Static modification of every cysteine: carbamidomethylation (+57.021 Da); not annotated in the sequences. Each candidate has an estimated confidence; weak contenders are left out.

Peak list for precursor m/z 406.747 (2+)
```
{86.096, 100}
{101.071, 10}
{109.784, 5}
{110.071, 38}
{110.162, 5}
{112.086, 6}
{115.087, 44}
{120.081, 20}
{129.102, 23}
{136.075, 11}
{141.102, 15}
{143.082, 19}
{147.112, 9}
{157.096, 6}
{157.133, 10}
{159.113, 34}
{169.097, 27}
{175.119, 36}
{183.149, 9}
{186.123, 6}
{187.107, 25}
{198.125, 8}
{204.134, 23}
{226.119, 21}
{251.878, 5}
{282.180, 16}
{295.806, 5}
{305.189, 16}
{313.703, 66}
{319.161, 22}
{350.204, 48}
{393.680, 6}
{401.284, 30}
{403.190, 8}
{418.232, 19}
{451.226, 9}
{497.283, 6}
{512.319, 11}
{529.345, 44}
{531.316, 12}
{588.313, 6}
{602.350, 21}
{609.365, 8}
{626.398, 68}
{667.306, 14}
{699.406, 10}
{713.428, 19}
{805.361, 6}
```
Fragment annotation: 147.112 [y1], 204.134 [y2], 319.161 [y3], 418.232 [y4], 531.316 [y5], 602.350 [y6], 699.406 [y7], 350.204 [y7++], 282.180 [b3], 609.365 [b6], 129.102 [y1-H2O], 186.123 [y2-H2O], 187.107 [y2-NH3], 183.149 [a2], 86.096 [imm L/I]
Candidate: IPAIVDGK (0.99)
Mods: none
Chemical formula: C37H65N9O11
Intensity explained: 36%
Cleavages seen: 7 of 7
Source protein: ABC-type transporter, periplasmic component, probable glutamate and aspartate transporter (Rmet_2540, Q1LKA9)
Location: 107-114
Neutral mass: 811.479 Da
Residues whose order the peaks leave open: none
Looks chimeric with: VSPQLLR (2+, m/z 406.75): 175.119 [y1], 401.284 [y3], 529.345 [y4], 626.398 [y5], 713.428 [y6]

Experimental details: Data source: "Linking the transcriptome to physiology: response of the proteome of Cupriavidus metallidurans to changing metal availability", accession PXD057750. Species: Cupriavidus metallidurans CH34. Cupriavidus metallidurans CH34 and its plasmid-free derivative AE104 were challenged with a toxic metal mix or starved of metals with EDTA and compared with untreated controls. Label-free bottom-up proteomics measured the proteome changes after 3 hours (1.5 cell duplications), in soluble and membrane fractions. Proteins were proteolysed with trypsin. The peptide ions were fragmented by HCD; the mass spectrometer was Orbitrap Exploris 480.